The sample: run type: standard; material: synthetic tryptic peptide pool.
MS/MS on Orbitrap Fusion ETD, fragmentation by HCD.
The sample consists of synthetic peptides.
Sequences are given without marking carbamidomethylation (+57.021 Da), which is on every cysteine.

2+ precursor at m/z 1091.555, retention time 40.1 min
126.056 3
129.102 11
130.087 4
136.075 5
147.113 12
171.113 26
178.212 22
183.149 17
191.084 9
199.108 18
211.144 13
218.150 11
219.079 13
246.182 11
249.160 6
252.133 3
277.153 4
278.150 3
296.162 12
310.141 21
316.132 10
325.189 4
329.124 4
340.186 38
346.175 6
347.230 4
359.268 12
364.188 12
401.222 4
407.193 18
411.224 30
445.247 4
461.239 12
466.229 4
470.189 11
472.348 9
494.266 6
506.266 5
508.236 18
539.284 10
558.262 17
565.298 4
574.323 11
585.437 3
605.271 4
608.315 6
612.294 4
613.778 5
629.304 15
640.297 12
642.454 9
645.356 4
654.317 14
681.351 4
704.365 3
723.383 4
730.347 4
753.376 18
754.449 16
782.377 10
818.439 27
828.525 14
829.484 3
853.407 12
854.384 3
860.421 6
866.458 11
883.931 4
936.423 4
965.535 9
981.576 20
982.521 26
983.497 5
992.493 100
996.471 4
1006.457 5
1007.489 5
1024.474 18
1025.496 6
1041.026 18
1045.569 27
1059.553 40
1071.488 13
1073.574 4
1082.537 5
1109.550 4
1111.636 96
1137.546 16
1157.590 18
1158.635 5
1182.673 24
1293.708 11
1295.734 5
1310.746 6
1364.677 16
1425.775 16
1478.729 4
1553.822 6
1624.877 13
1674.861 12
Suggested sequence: LYSVCYTHIGGLPLNM(+15.99)SIK (prob. 99%)
Modifications: oxidation on M16
Theoretical neutral mass: 2181.0962 Da
Matched intensity: 24%
Cleavages seen: 11 of 18
Precursor neutral mass: 2181.095 Da
Labelled peaks: y1-H2O 129.102, y1-NH3 130.087, Y immonium 136.075, y1 147.113, a2 249.160, b2 277.153, b3-H2O 346.175, y3 347.230, b3 364.188, b4-H2O 445.247, y4 494.266, b5-H2O 605.271, y5 608.315, y6-NH3 704.365, y7-CH4SO 754.449, y7 818.439, y15^2 860.421, y10-CH4SO 981.576, a8 996.471, b8-H2O 1006.457, b8 1024.474, y10 1045.569, precursor-CH4SO^2 1059.553, precursor-H2O^2 1082.537, a9 1109.550, b9 1137.546, y11 1158.635, y12 1295.734, b12 1364.677